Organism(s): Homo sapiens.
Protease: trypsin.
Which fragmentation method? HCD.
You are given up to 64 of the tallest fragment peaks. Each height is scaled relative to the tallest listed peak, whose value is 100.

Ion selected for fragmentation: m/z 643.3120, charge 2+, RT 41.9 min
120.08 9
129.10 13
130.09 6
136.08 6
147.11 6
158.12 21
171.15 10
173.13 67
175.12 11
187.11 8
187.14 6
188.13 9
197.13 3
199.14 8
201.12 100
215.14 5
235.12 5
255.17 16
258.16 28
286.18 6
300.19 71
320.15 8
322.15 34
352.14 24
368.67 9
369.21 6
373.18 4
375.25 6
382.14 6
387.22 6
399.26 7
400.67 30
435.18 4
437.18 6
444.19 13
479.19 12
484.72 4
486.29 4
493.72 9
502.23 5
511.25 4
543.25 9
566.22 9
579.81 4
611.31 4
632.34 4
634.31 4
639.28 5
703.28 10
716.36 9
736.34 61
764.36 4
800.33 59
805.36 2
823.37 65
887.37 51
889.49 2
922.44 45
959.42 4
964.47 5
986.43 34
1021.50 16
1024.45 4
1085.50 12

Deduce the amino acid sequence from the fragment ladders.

Charge 2+ and m/z 643.3120 put the neutral mass of the precursor at 1284.609 Da.

The y series is read from the C-terminus and starts from water plus a proton (19.018):
y1 175.12: +156.10 = R
y2 322.15: +147.03 = M(+15.99)
y3 437.18: +115.03 = D
y5 703.28: +266.10 = possibly E + H
y6 800.33: +97.05 = P
y7 887.37: +87.04 = S
y8 986.43: +99.06 = V
y9 1085.50: +99.07 = V
How far from the last y ion to MH+? 200.12 = possibly L/I + S, or T + V

b series (read from the N-terminus; start 1.007, a proton):
b2 201.12: +200.11 = possibly L/I + S, or T + V
b3 300.19: +99.07 = V
b4 399.26: +99.07 = V
b5 486.29: +87.03 = S
b 964.47: +478.18 = an open gap
Gap from the last b ion to MH+ - H2O: 303.14 = possibly M(+15.99) + R

Combined: <gap 200.11>VVSP<gap 266.10>DM[Oxidation]R. These steps give only the mass of each gap.

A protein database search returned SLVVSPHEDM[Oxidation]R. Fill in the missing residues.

Gap 200.11 -> SL (200.116)
Gap 266.10 -> HE (266.102)
The peptide's calculated mass is 1284.613 Da.

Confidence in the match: 0.99
Annotated peaks:
- 171.15: int VV-CO
- 173.13: a2
- 175.12: y1
- 187.11: int VS
- 199.14: int VV
- 201.12: b2
- 235.12: int PH
- 258.16: y2-CH4SO
- 286.18: int VVS
- 300.19: b3
- 320.15: y5-CH4SO^2+
- 322.15: y2
- 352.14: y5^2+
- 368.67: y6-CH4SO^2+
- 373.18: y3-CH4SO
- 382.14: int HED
- 399.26: b4
- 400.67: y6^2+
- 435.18: y7-H2O^2+
- 437.18: y3
- 444.19: y7^2+
- 479.19: int PHED
- 484.72: y8-H2O^2+
- 486.29: b5
- 493.72: y8^2+
- 502.23: y4-CH4SO
- 511.25: y9-CH4SO^2+
- 543.25: y9^2+
- 634.31: prec-H2O^2+
- 639.28: y5-CH4SO
- 703.28: y5
- 736.34: y6-CH4SO
- 800.33: y6
- 823.37: y7-CH4SO
- 887.37: y7
- 922.44: y8-CH4SO
- 964.47: b9
- 986.43: y8
- 1021.50: y9-CH4SO
- 1085.50: y9